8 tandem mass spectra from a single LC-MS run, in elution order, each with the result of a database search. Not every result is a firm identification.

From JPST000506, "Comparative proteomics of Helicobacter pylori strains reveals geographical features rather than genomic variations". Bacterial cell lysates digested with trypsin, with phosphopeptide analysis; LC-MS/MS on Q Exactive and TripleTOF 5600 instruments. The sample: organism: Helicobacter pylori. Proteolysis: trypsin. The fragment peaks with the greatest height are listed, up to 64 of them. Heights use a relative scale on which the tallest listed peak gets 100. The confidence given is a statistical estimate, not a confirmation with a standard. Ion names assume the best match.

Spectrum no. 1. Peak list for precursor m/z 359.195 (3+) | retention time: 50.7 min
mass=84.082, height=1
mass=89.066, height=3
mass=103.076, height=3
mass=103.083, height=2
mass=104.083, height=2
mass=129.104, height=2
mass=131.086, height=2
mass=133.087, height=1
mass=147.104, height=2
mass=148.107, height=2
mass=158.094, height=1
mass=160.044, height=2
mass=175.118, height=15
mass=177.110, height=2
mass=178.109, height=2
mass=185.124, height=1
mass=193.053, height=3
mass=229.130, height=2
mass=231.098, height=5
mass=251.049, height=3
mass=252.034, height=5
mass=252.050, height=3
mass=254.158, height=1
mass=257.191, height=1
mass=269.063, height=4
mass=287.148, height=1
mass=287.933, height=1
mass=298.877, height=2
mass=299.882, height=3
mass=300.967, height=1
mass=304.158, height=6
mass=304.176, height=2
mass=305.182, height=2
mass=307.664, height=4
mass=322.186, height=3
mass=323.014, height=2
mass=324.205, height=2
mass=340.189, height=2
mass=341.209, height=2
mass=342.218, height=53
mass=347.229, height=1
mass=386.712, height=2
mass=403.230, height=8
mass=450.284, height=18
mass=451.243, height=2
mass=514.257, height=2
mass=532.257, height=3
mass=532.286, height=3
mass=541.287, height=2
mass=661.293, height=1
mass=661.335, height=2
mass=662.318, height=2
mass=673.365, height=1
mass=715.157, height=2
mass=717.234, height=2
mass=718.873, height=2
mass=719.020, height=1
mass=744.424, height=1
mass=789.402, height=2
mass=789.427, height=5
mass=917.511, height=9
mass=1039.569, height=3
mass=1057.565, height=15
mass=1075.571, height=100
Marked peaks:
m/z 175.12: y1
m/z 304.16: y2
m/z 403.23: y3
m/z 789.40: y6
m/z 917.51: y7
m/z 340.19: y8(3+)
m/z 386.71: b7(2+)
m/z 451.24: b8(2+)
m/z 158.09: y1-NH3
m/z 514.26: y4-H2O
m/z 1075.57: p
Rank 1: GTKKEEVER
Certainty: 50%

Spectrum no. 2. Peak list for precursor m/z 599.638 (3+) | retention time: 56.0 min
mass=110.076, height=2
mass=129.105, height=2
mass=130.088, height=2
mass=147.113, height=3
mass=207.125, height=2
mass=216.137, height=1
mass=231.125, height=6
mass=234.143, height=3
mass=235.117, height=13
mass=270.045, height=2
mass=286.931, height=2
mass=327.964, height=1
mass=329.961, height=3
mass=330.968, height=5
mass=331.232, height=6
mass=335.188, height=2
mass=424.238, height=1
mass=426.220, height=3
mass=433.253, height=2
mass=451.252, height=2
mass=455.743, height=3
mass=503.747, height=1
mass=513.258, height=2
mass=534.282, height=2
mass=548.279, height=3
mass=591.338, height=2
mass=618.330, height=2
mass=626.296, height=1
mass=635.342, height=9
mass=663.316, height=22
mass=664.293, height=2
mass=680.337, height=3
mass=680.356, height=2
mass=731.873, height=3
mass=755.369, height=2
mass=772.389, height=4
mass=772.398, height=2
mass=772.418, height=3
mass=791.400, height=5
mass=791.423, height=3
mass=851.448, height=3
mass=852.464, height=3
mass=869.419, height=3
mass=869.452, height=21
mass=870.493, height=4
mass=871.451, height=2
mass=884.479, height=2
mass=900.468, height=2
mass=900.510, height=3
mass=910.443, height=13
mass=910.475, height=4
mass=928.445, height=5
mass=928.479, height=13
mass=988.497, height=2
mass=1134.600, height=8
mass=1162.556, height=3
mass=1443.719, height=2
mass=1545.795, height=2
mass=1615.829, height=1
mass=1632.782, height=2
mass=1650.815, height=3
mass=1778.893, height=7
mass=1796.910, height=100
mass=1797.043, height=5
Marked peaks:
m/z 147.11: y1
m/z 234.14: y2
m/z 335.19: y3
m/z 534.28: y5
m/z 635.34: y6
m/z 772.40: y7
m/z 869.45: y8
m/z 503.75: y9(2+)
m/z 1134.60: y10
m/z 433.25: b3
m/z 548.28: b4
m/z 663.32: b5
m/z 791.40: b6
m/z 928.48: b7
m/z 513.26: b8(2+)
m/z 1162.56: b9
m/z 731.87: b12(2+)
m/z 1650.82: b14
m/z 130.09: y1-NH3
m/z 216.14: y2-H2O
m/z 755.37: y7-NH3
m/z 851.45: y8-H2O
m/z 426.22: y8-H2O(2+)
m/z 988.50: y9-H2O
m/z 910.44: b7-H2O
m/z 1632.78: b14-H2O
m/z 900.47: a7
Rank 1: VYR(+14.02)DDKHPHTAQTSK
Certainty: 80%
Also possible: VYRD(+14.02)DKHPHTAQTSK, probability 5%
The peaks do not settle the modification site.

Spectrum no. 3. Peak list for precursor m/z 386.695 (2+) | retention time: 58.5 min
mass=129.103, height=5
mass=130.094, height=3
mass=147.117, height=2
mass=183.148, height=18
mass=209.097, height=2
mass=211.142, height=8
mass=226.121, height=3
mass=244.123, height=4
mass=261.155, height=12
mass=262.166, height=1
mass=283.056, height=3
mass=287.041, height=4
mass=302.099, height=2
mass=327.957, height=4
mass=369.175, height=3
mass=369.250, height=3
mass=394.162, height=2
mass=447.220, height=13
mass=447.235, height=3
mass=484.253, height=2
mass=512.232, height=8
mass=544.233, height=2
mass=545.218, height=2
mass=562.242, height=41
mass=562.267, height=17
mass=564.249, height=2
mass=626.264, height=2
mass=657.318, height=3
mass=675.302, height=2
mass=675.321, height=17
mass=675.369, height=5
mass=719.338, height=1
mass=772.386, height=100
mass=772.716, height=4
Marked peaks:
m/z 261.16: y2
m/z 447.22: y4
m/z 562.24: y5
m/z 675.32: y6
m/z 211.14: b2
m/z 512.23: b5
m/z 626.26: b6
m/z 129.10: y1-H2O
m/z 244.12: y2-NH3
m/z 544.23: y5-H2O
m/z 545.22: y5-NH3
m/z 657.32: y6-H2O
m/z 183.15: a2
Rank 1: PIDGENK
Certainty: 98%
PTMs: none
Residues the ladder does not order: G4-E5

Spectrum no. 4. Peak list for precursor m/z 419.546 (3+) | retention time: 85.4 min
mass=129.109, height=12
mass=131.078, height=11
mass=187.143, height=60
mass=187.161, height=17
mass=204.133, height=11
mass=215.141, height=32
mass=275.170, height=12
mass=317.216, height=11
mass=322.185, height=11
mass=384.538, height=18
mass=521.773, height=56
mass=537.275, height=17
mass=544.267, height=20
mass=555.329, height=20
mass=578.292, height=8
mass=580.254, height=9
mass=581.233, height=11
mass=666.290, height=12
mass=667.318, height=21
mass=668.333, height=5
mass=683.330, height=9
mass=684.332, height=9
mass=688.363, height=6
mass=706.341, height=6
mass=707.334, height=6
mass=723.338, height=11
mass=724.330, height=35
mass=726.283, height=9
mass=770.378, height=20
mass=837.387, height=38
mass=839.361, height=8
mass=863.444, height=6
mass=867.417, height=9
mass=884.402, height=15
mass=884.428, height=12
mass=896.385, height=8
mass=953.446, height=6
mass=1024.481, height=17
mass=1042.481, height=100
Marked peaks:
m/z 204.13: y2
m/z 317.22: y3
m/z 770.38: y7
m/z 884.43: y8
m/z 1042.48: y10
m/z 578.29: y11(2+)
m/z 215.14: b2
m/z 1024.48: y10-H2O
m/z 187.14: a2
Rank 1: TISANSDHNIGK
Certainty: 99%
PTMs: none
Residues the ladder does not order: S3-A4, S6-N9, G11-K12

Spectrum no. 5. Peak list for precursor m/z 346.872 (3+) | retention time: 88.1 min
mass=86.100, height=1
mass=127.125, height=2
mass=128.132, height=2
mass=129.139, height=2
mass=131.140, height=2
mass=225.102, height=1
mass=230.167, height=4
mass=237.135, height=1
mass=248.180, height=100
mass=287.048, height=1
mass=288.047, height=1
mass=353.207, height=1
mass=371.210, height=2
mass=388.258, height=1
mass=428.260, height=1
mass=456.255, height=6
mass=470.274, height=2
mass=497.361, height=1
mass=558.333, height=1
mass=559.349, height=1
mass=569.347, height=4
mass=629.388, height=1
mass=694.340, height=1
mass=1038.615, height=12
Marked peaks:
m/z 371.21: y3
m/z 470.27: y4
m/z 456.26: b4
m/z 569.35: b5
m/z 428.26: a4
Rank 1: GRLEIVHSK
Certainty: 55%

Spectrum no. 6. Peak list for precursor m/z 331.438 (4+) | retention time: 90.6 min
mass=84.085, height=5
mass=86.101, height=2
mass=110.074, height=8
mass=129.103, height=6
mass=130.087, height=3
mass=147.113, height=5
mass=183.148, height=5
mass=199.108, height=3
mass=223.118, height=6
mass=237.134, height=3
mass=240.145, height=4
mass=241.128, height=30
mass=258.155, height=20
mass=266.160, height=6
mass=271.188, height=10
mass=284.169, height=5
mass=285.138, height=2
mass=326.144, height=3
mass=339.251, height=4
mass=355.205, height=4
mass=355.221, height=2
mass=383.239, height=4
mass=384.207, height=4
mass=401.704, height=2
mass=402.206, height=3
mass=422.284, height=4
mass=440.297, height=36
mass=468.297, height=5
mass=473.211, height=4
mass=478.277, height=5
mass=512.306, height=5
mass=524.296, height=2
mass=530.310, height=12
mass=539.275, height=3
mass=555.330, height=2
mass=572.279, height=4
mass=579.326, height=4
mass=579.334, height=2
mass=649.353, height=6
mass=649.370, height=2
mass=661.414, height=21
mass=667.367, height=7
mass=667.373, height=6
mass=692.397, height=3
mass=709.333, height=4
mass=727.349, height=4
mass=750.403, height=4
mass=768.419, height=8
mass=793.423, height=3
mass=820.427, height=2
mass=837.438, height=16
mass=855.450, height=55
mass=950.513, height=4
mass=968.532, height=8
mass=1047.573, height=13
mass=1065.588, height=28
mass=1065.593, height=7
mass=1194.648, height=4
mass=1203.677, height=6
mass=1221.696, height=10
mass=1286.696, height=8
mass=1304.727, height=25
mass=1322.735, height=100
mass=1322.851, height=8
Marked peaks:
m/z 147.11: y1
m/z 284.17: y2
m/z 383.24: y3
m/z 530.31: y4
m/z 667.37: y5
m/z 768.42: y6
m/z 855.45: y7
m/z 968.53: y8
m/z 1065.59: y9
m/z 1221.70: y10
m/z 258.16: b2
m/z 355.21: b3
m/z 468.30: b4
m/z 555.33: b5
m/z 793.42: b7
m/z 129.10: y1-H2O
m/z 130.09: y1-NH3
m/z 266.16: y2-H2O
m/z 750.40: y6-H2O
m/z 837.44: y7-H2O
m/z 950.51: y8-H2O
m/z 1047.57: y9-H2O
m/z 524.30: y9-H2O(2+)
m/z 1203.68: y10-H2O
m/z 240.15: b2-H2O
m/z 241.13: b2-NH3
m/z 440.30: a4
m/z 1322.74: p
m/z 237.13: internal VH
m/z 326.14: internal STH
m/z 473.21: internal STHF
m/z 110.07: imm(H)
Rank 1: TRPLSTHFVHK
Certainty: 75%

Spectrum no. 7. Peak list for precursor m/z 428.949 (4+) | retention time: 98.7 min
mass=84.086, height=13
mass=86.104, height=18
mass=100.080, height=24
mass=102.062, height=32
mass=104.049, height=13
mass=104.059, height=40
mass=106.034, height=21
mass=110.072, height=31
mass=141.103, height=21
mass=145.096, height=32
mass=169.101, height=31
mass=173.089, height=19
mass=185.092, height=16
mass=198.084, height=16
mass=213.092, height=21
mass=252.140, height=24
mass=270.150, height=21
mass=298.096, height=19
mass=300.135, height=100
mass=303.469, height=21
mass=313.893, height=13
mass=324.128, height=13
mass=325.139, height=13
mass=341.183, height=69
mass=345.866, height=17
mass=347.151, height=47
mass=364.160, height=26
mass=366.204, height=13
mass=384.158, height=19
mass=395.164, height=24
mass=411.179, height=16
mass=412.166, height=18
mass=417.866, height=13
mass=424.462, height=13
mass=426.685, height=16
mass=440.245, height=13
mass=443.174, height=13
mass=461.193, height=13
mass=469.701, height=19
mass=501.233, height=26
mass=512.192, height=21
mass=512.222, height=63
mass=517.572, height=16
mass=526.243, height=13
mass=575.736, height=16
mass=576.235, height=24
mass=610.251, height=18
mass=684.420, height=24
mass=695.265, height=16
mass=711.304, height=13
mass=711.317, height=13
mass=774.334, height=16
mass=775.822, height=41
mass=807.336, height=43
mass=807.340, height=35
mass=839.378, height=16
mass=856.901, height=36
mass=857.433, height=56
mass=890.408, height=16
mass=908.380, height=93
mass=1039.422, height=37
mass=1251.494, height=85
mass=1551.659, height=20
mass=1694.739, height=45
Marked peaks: no ion series assigned
Rank 1: no confident match

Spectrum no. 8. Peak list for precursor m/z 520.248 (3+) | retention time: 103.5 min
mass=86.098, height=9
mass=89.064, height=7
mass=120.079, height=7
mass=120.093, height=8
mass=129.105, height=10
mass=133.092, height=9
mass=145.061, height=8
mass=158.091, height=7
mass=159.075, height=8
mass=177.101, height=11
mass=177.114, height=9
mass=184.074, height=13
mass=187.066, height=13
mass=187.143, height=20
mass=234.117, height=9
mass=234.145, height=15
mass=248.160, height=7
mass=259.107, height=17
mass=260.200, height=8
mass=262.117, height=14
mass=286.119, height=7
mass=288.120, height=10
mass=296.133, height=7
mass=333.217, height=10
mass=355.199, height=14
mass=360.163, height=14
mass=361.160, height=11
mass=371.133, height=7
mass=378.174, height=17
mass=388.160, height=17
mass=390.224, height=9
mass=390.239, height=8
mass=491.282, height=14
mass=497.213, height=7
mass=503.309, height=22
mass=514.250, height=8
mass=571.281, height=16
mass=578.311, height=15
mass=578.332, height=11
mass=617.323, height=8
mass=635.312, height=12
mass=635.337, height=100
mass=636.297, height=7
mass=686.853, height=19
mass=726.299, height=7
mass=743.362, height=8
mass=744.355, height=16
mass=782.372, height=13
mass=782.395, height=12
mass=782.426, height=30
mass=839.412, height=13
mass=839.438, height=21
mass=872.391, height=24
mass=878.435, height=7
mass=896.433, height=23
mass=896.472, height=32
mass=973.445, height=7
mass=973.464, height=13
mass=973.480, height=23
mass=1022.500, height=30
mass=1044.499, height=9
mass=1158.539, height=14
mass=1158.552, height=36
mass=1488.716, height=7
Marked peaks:
m/z 248.16: y2
m/z 571.28: y4
m/z 743.36: y6
m/z 973.46: y8
m/z 1044.50: y9
m/z 1158.54: y10
m/z 744.36: y13(2+)
m/z 288.12: b3
m/z 159.08: a2
m/z 514.25: p-H2O(3+)
m/z 86.10: imm(L/I)
Rank 1: ADTINATEATH(+57.02)ETK
Certainty: 35%
Also possible: ADTINATEATHE(+57.02)TK, probability 5%
The peaks do not settle the modification site.